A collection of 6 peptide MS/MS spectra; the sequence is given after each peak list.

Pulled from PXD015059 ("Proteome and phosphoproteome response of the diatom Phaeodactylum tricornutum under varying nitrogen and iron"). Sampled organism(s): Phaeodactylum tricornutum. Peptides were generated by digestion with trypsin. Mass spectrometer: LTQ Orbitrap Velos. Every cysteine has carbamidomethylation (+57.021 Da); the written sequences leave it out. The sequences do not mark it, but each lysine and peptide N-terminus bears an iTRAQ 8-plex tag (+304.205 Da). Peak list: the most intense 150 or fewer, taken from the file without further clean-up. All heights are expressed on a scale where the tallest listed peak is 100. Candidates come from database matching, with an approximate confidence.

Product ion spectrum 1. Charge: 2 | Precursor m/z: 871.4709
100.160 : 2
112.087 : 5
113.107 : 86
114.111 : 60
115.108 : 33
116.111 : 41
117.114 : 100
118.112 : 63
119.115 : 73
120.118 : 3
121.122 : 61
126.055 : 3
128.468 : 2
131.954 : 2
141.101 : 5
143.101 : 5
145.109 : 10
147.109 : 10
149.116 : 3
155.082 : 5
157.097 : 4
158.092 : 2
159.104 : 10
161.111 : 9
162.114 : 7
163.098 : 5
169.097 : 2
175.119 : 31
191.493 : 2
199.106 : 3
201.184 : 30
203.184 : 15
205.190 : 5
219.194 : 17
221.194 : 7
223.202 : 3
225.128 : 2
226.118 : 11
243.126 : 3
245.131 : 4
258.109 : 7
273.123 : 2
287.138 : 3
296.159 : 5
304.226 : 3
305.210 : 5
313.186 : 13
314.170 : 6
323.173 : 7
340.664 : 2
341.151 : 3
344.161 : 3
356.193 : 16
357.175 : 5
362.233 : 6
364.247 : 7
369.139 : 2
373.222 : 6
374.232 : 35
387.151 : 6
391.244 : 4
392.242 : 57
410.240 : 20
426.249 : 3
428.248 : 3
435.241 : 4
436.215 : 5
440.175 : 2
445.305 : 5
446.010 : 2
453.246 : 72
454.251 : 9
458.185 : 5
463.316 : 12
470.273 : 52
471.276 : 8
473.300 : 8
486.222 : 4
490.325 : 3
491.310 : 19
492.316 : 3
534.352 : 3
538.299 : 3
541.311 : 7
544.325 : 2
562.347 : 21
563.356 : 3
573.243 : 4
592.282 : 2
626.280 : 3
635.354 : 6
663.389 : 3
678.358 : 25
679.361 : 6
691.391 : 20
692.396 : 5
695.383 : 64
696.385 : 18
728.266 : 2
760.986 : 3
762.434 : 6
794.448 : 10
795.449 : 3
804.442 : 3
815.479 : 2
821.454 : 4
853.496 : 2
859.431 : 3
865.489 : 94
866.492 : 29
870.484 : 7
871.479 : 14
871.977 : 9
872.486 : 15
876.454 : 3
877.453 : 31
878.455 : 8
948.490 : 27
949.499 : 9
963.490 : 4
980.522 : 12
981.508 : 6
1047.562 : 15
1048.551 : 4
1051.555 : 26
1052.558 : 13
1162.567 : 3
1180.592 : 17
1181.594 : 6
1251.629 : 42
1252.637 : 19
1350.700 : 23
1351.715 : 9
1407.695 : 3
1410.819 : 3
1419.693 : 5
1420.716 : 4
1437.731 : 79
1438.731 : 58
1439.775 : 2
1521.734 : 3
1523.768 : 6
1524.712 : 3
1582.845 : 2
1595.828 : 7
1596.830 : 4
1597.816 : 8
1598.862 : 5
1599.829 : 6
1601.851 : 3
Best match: SVAEADAVPGAPPTR 99%
Molecular formula: C68[13C]7H124N21[15N]O25; Monoisotopic mass: 1740.9313 Da; Backbone bonds with an ion: 12 of 14; Protein match: Cytochrome b5 heme-binding domain-containing protein (PHATRDRAFT_50443, B7GE50)
Fragment ions: 175.119 [y(1)] | 373.222 [y(3)] | 470.273 [y(4)] | 541.311 [y(5)] | 695.383 [y(7)] | 794.448 [y(8)] | 865.489 [y(9)] | 980.522 [y(10)] | 1051.555 [y(11)] | 1180.592 [y(12)] | 1251.629 [y(13)] | 1350.700 [y(14)] | 392.242 [b(1)] | 491.310 [b(2)] | 562.347 [b(3)] | 691.391 [b(4)] | 762.434 [b(5)] | 877.453 [b(6)] | 948.490 [b(7)] | 1047.562 [b(8)] | 158.092 [y(1)-NH3] | 356.193 [y(3)-NH3] | 453.246 [y(4)-NH3] | 678.358 [y(7)-NH3] | 963.490 [y(10)-NH3] | 1162.567 [y(12)-H2O] | 473.300 [b(2)-H2O] | 859.431 [b(6)-H2O] | 364.247 [a(1)] | 463.316 [a(2)] | 534.352 [a(3)] | 141.101 [int AP-CO] | 155.082 [int PG] | 169.097 [int AP] | 199.106 [int PT] | 226.118 [int PGA] | 258.109 [int ADA] | 296.159 [int PPT] | 323.173 [int PGAP] | 357.175 [int ADAV] | 387.151 [int AEAD] | 112.087 [R-NH3 immonium] | 305.210 [intact tag] | 113.107 [reporter ion] | 114.111 [reporter ion] | 115.108 [reporter ion] | 116.111 [reporter ion] | 117.114 [reporter ion] | 118.112 [reporter ion] | 119.115 [reporter ion] | 120.118 [reporter ion] | 121.122 [reporter ion] | 454.251 [y(4)-NH3 isotope] | 471.276 [y(4) isotope] | 492.316 [b(2) isotope] | 679.361 [y(7)-NH3 isotope] | 692.396 [b(4) isotope] | 696.385 [y(7) isotope] | 795.449 [y(8) isotope] | 866.492 [y(9) isotope] | 878.455 [b(6) isotope] | 949.499 [b(7) isotope] | 1052.558 [y(11) isotope] | 1181.594 [y(12) isotope] | 1252.637 [y(13) isotope] | 1351.715 [y(14) isotope]

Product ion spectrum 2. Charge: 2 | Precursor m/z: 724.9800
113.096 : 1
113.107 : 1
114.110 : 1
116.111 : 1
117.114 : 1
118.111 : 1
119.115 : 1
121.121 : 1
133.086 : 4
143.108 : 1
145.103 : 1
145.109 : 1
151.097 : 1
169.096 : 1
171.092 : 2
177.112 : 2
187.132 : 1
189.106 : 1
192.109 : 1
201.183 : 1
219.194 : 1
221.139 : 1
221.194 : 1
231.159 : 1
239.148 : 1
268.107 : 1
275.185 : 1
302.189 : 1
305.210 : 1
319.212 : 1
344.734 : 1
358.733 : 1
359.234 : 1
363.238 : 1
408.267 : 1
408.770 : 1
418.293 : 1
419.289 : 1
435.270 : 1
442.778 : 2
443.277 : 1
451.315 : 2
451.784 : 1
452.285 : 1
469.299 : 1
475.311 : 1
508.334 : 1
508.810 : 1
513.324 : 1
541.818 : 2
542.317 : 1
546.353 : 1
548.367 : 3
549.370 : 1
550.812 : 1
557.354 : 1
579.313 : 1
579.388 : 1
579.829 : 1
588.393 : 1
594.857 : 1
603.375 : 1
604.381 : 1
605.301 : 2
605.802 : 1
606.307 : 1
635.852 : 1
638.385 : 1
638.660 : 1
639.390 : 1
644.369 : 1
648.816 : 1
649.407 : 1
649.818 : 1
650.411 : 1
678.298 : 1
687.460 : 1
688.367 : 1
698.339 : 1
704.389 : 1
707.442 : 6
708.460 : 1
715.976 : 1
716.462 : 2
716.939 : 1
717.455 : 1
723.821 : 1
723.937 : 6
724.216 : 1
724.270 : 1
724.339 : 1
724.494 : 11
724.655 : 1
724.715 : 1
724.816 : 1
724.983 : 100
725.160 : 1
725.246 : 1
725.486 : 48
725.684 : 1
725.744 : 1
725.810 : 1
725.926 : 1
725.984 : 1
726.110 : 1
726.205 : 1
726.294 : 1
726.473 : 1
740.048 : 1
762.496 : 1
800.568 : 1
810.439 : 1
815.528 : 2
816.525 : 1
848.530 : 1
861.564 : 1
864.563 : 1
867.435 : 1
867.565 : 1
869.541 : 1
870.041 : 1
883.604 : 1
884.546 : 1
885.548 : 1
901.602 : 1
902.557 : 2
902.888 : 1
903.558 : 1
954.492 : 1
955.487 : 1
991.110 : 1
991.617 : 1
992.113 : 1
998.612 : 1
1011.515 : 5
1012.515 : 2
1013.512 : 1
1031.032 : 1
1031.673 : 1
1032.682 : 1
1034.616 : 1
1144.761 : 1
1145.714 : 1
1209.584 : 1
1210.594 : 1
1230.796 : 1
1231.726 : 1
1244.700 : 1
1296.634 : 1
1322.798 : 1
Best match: LGIVLTPK 99%
Molecular formula: C54[13C]14H121N15[15N]2O16; Monoisotopic mass: 1447.9588 Da; Backbone bonds with an ion: 7 of 7; Protein match: Large ribosomal subunit protein bL12 C-terminal domain-containing protein (PHATRDRAFT_35513, B7FZM3)
Fragment ions: 451.315 [y(1)] | 548.367 [y(2)] | 649.407 [y(3)] | 762.496 [y(4)] | 861.564 [y(5)] | 1031.673 [y(7)] | 418.293 [b(1)] | 475.311 [b(2)] | 588.393 [b(3)] | 687.460 [b(4)] | 800.568 [b(5)] | 901.602 [b(6)] | 883.604 [b(6)-H2O] | 715.976 [precursor-H2O^2] | 716.462 [precursor-NH3^2] | 724.983 [precursor^2] | 305.210 [intact tag] | 113.107 [reporter ion] | 114.110 [reporter ion] | 116.111 [reporter ion] | 117.114 [reporter ion] | 118.111 [reporter ion] | 119.115 [reporter ion] | 121.121 [reporter ion] | 549.370 [y(2) isotope] | 725.486 [precursor^2 isotope] | 1032.682 [y(7) isotope]

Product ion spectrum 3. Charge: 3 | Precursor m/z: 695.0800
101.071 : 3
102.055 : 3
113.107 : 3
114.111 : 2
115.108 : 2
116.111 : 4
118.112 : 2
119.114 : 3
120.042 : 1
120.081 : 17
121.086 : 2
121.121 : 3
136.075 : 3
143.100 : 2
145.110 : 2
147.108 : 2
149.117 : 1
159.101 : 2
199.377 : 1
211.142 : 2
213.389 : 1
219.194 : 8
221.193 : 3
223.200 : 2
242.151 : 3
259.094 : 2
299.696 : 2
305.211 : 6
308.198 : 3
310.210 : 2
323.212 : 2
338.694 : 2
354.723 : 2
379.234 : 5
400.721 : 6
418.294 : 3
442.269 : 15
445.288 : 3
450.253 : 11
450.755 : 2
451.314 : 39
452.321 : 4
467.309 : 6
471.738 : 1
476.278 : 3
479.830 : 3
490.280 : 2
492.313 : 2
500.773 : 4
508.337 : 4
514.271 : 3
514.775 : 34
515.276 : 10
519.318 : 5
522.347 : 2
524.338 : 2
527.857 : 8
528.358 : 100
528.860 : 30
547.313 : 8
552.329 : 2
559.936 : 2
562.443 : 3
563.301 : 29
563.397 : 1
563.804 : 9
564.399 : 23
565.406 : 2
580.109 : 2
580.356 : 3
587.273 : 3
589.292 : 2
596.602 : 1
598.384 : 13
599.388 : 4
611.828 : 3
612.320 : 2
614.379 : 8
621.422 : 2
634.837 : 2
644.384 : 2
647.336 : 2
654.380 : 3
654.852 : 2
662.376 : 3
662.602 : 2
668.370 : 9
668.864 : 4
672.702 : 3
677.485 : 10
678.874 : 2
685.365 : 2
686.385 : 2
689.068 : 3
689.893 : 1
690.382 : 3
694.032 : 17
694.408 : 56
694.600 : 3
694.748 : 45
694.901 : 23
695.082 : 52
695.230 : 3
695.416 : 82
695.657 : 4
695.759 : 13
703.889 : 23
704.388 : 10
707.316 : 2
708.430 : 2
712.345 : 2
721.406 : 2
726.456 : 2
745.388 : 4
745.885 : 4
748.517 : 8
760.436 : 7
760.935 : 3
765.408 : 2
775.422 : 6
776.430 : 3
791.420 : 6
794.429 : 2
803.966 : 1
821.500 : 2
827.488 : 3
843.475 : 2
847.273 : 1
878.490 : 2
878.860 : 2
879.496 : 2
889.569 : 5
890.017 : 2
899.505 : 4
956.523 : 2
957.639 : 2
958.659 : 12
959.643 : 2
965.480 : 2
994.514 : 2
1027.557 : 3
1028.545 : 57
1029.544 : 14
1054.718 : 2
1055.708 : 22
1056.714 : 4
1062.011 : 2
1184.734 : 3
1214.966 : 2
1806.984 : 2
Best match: HPFNVEPPLAILK 90%
Molecular formula: C85[13C]14H159N23[15N]2O23; Monoisotopic mass: 2082.2451 Da; Backbone bonds with an ion: 11 of 12; Protein match: Nitrate reductase (PHATRDRAFT_54983, B7G997)
Fragment ions: 451.314 [y(1)] | 564.399 [y(2)] | 677.485 [y(3)] | 748.517 [y(4)] | 958.659 [y(6)] | 479.830 [y(6)^2] | 1055.708 [y(7)] | 528.358 [y(7)^2] | 1184.734 [y(8)] | 821.500 [y(12)^2] | 442.269 [b(1)] | 686.385 [b(3)] | 400.721 [b(4)^2] | 899.505 [b(5)] | 450.253 [b(5)^2] | 1028.545 [b(6)] | 514.775 [b(6)^2] | 563.301 [b(7)^2] | 611.828 [b(8)^2] | 668.370 [b(9)^2] | 703.889 [b(10)^2] | 760.436 [b(11)^2] | 695.082 [precursor^3] | 211.142 [int PL] | 308.198 [int PPL] | 379.234 [int PPLA] | 492.313 [int PPLAI] | 102.055 [E immonium] | 305.211 [intact tag] | 113.107 [reporter ion] | 114.111 [reporter ion] | 115.108 [reporter ion] | 116.111 [reporter ion] | 118.112 [reporter ion] | 119.114 [reporter ion] | 121.121 [reporter ion] | 450.755 [b(5)^2 isotope] | 452.321 [y(1) isotope] | 515.276 [b(6)^2 isotope] | 528.860 [y(7)^2 isotope] | 563.804 [b(7)^2 isotope] | 565.406 [y(2) isotope] | 695.416 [precursor^3 isotope] | 704.388 [b(10)^2 isotope] | 760.935 [b(11)^2 isotope] | 1029.544 [b(6) isotope] | 1056.714 [y(7) isotope]

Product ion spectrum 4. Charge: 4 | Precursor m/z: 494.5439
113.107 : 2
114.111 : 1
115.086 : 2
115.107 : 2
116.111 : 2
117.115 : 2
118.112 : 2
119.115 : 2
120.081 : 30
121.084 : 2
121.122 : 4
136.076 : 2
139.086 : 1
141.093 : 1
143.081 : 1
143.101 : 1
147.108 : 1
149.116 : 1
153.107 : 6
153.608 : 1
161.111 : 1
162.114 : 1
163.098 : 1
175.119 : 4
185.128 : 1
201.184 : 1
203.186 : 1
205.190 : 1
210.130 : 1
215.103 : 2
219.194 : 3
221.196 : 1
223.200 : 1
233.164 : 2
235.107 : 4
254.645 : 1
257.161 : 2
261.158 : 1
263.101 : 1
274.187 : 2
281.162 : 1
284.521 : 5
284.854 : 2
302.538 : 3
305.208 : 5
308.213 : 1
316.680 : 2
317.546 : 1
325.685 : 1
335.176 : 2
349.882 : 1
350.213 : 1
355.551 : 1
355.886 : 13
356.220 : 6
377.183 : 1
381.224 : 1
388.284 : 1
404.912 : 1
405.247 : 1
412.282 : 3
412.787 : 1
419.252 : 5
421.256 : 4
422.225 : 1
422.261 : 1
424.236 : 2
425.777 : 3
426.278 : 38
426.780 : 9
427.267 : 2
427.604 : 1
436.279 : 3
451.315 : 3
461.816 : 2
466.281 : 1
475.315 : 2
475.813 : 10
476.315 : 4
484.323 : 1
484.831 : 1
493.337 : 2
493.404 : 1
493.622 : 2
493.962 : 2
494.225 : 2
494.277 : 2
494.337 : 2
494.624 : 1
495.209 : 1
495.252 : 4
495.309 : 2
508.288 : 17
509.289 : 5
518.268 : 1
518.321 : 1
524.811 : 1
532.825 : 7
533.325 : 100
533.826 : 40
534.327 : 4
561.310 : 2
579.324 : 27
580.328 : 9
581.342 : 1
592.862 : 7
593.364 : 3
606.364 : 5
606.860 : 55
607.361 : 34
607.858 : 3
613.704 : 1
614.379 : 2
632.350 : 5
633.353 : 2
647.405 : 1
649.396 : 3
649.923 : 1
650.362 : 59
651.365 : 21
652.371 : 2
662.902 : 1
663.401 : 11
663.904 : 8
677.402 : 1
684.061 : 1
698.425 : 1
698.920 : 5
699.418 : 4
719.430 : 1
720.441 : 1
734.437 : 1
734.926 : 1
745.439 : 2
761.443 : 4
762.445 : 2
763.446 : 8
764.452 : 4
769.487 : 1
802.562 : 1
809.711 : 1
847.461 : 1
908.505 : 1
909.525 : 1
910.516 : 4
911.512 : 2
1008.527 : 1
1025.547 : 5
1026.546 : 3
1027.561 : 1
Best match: NKVDFIAASFVR 99%
Molecular formula: C77[13C]14H147N23[15N]2O23; Monoisotopic mass: 1974.1512 Da; Backbone bonds with an ion: 11 of 11; Protein match: Pyruvate kinase (PK4, Q2TSW7)
Fragment ions: 175.119 [y(1)] | 274.187 [y(2)] | 421.256 [y(3)] | 508.288 [y(4)] | 254.645 [y(4)^2] | 579.324 [y(5)] | 650.362 [y(6)] | 325.685 [y(6)^2] | 763.446 [y(7)] | 910.516 [y(8)] | 1025.547 [y(9)] | 419.252 [b(1)] | 426.278 [b(2)^2] | 475.813 [b(3)^2] | 533.325 [b(4)^2] | 606.860 [b(5)^2] | 663.401 [b(6)^2] | 698.920 [b(7)^2] | 734.437 [b(8)^2] | 257.161 [y(2)-NH3] | 561.310 [y(5)-H2O] | 281.162 [y(5)-H2O^2] | 632.350 [y(6)-H2O] | 316.680 [y(6)-H2O^2] | 745.439 [y(7)-H2O] | 1008.527 [y(9)-NH3] | 524.811 [b(4)-NH3^2] | 115.086 [int AA-CO] | 143.081 [int AA] | 185.128 [int IA] | 215.103 [int VD] | 233.164 [int FI-CO] | 235.107 [int SF] | 261.158 [int FI] | 263.101 [int DF] | 377.183 [int AASF] | 647.405 [int KVD] | 113.107 [reporter ion] | 114.111 [reporter ion] | 115.107 [reporter ion] | 116.111 [reporter ion] | 117.115 [reporter ion] | 118.112 [reporter ion] | 119.115 [reporter ion] | 121.122 [reporter ion] | 422.261 [y(3) isotope] | 426.780 [b(2)^2 isotope] | 476.315 [b(3)^2 isotope] | 509.289 [y(4) isotope] | 533.826 [b(4)^2 isotope] | 534.327 [b(4)^2 2nd isotope] | 580.328 [y(5) isotope] | 607.361 [b(5)^2 isotope] | 607.858 [b(5)^2 2nd isotope] | 633.353 [y(6)-H2O isotope] | 651.365 [y(6) isotope] | 652.371 [y(6) 2nd isotope] | 663.904 [b(6)^2 isotope] | 699.418 [b(7)^2 isotope] | 764.452 [y(7) isotope] | 911.512 [y(8) isotope] | 1026.546 [y(9) isotope]

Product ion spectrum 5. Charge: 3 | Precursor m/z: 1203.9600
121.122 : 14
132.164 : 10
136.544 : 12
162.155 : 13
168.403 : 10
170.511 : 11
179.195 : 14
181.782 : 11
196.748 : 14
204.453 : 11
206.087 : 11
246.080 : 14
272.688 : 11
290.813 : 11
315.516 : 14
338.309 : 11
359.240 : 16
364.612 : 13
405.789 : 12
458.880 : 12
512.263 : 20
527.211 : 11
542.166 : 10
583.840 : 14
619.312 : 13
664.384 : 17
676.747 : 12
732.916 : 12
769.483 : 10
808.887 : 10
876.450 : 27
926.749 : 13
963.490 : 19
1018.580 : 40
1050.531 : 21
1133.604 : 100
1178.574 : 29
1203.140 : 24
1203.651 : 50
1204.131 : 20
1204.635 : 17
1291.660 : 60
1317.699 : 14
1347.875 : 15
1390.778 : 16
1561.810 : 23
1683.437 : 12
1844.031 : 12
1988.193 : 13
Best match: TALASGNVDPSLVDAVSFGNVIQSSPDAAYLAR 90%
Molecular formula: C151[13C]7H253N42[15N]O53; Monoisotopic mass: 3608.8629 Da; Backbone bonds with an ion: 11 of 32; Protein match: Thiolase N-terminal domain-containing protein (PTTT1_LOCUS10788, A0A8J9X0C4)
Fragment ions: 359.240 [y(3)] | 664.384 [y(6)] | 876.450 [y(8)] | 963.490 [y(9)] | 1050.531 [y(10)] | 1178.574 [y(11)] | 1291.660 [y(12)] | 1561.810 [y(15)] | 1018.580 [b(8)] | 1133.604 [b(9)] | 1317.699 [b(11)] | 121.122 [reporter ion]

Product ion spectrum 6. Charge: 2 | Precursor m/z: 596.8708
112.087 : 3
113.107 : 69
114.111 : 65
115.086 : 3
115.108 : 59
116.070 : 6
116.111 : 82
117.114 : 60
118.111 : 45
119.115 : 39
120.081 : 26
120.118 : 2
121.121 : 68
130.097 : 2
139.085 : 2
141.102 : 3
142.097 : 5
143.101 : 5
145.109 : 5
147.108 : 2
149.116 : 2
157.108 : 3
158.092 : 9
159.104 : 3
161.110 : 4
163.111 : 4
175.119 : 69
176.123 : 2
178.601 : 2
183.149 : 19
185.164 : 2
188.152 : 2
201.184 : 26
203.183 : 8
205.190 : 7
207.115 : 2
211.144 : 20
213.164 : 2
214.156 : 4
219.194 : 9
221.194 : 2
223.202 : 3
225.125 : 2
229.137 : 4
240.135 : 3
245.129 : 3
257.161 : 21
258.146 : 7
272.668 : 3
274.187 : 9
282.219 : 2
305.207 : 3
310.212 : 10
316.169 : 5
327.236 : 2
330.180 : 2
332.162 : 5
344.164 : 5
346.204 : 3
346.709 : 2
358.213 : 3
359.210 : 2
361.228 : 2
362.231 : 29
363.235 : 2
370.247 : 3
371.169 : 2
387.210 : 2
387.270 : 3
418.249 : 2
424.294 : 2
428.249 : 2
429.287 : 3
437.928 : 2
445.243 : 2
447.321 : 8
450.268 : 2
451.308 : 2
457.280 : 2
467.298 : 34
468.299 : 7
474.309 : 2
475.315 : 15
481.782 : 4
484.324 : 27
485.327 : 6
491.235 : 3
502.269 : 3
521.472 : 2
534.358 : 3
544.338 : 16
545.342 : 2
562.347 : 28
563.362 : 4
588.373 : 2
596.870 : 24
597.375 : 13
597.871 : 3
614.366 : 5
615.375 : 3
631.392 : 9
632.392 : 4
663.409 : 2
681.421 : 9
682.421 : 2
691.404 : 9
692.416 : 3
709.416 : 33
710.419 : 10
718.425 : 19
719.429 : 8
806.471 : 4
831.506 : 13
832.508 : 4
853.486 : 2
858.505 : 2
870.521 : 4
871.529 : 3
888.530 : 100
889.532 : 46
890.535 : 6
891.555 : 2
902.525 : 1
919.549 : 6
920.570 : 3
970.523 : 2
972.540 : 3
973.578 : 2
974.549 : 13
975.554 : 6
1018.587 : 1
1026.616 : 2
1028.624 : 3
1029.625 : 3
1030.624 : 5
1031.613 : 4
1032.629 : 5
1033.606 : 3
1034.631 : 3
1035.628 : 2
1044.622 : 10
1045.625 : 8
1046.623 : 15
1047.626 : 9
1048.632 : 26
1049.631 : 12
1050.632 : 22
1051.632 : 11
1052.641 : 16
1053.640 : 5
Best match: GLSFPIVR 99%
Molecular formula: C49[13C]7H93N14[15N]O13; Monoisotopic mass: 1191.7282 Da; Backbone bonds with an ion: 7 of 7; Protein match: Heat shock protein Hsp70 (HSP70F, B7GE61)
Fragment ions: 175.119 [y(1)] | 274.187 [y(2)] | 387.270 [y(3)] | 484.324 [y(4)] | 631.392 [y(5)] | 718.425 [y(6)] | 831.506 [y(7)] | 362.231 [b(1)] | 475.315 [b(2)] | 562.347 [b(3)] | 709.416 [b(4)] | 806.471 [b(5)] | 919.549 [b(6)] | 157.108 [y(1)-H2O] | 158.092 [y(1)-NH3] | 257.161 [y(2)-NH3] | 370.247 [y(3)-NH3] | 467.298 [y(4)-NH3] | 614.366 [y(5)-NH3] | 544.338 [b(3)-H2O] | 691.404 [b(4)-H2O] | 447.321 [a(2)] | 534.358 [a(3)] | 681.421 [a(4)] | 891.555 [a(6)] | 596.870 [precursor^2] | 183.149 [int PI-CO] | 211.144 [int PI] | 245.129 [int FP] | 310.212 [int PIV] | 332.162 [int SFP] | 358.213 [int FPI] | 445.243 [int LSFP] | 457.280 [int FPIV] | 112.087 [R-NH3 immonium] | 113.107 [reporter ion] | 114.111 [reporter ion] | 115.108 [reporter ion] | 116.111 [reporter ion] | 117.114 [reporter ion] | 118.111 [reporter ion] | 119.115 [reporter ion] | 120.118 [reporter ion] | 121.121 [reporter ion] | 176.123 [y(1) isotope] | 363.235 [b(1) isotope] | 468.299 [y(4)-NH3 isotope] | 485.327 [y(4) isotope] | 545.342 [b(3)-H2O isotope] | 597.375 [precursor^2 isotope] | 597.871 [precursor^2 2nd isotope] | 615.375 [y(5)-NH3 isotope] | 632.392 [y(5) isotope] | 682.421 [a(4) isotope] | 710.419 [b(4) isotope] | 719.429 [y(6) isotope] | 832.508 [y(7) isotope]